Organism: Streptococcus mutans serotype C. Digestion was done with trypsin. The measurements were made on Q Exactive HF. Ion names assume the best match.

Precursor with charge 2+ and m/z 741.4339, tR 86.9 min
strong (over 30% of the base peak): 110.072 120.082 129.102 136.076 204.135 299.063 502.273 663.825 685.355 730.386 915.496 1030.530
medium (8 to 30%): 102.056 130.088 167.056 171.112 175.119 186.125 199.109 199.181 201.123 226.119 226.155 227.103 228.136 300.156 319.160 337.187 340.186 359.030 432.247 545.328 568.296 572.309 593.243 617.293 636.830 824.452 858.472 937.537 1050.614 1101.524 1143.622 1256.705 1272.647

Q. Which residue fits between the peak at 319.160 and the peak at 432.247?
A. Gap: 113.087 | Match: leucine or isoleucine (L/I) | Residue mass: 113.084

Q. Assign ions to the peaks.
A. 204.14 [y2 +GK] | 319.16 [y3 +D] | 432.25 [y4 +L] | 545.33 [y5 +I] | 1256.71 [y11] | 226.16 [b2 +KP] | 824.45 [b7] | 937.54 [b8 +I] | 1050.61 [b9 +I] | 129.10 [y1-H2O] | 130.09 [y1-NH3] | 186.13 [y2-H2O] | 337.19 [b3-H2O] | 102.06 [imm(E)]

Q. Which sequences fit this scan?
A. KPEELINIILDGK (very strong, 99%)

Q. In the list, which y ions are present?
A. y2, y3, y4, y5 and y11.

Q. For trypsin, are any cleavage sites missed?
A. Zero missed sites.

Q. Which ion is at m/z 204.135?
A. The peak at m/z 204.135 belongs to y2, i.e. the last 2 residues (GK), charge 1+.